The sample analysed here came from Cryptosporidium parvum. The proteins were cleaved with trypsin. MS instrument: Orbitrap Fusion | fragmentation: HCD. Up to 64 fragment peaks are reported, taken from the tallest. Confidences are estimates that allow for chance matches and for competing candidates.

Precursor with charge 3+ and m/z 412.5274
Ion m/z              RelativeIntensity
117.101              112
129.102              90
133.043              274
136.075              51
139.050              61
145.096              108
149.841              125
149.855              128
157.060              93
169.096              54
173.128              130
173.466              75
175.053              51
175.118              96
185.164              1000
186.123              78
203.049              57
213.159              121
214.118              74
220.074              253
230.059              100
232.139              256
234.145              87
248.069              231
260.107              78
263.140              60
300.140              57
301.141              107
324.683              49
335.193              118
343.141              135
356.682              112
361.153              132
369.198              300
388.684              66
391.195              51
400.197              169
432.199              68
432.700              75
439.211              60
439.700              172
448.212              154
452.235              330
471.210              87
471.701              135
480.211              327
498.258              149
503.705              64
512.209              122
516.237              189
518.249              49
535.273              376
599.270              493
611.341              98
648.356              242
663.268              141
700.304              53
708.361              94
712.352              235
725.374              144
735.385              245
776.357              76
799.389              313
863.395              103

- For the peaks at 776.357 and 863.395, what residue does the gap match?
  Measured gap 87.038 versus residue mass 87.032: a match to serine (S).

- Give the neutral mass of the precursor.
  With 1.00728 as the proton mass, (m/z − 1.00728) × 3 = 1234.560 Da.

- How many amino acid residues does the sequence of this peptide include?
  10 residues in total.

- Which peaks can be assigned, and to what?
  175.12 y(1) +R; 232.14 y(2) +G; 369.20 y(3) +H; 516.24 y(4) +M[+15.9949]; 663.27 y(5) +M[+15.9949]; 776.36 y(6) +L; 388.68 y(6)^2+; 863.40 y(7) +S; 432.20 y(7)^2+; 512.21 y(8)^2+ +C[+57.0215]; 213.16 b(2) +LV; 452.24 y(4)-CH4SO; 599.27 y(5)-CH4SO; 712.35 y(6)-CH4SO; 356.68 y(6)-CH4SO^2+; 799.39 y(7)-CH4SO; 400.20 y(7)-CH4SO^2+; 480.21 y(8)-CH4SO^2+; 503.71 y(8)-NH3^2+; 185.16 a(2); 391.20 parent-CH4SO^3+; 343.14 int(C[+57.0215]SL-H2O); 361.15 int(C[+57.0215]SL); 133.04 immonium C(cam); 432.70 y(7)^2+ M+1

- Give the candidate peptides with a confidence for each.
  LVC[+57.0215]SLM[+15.9949]M[+15.9949]HGR
Posterior probability: 99%
Next best: nothing close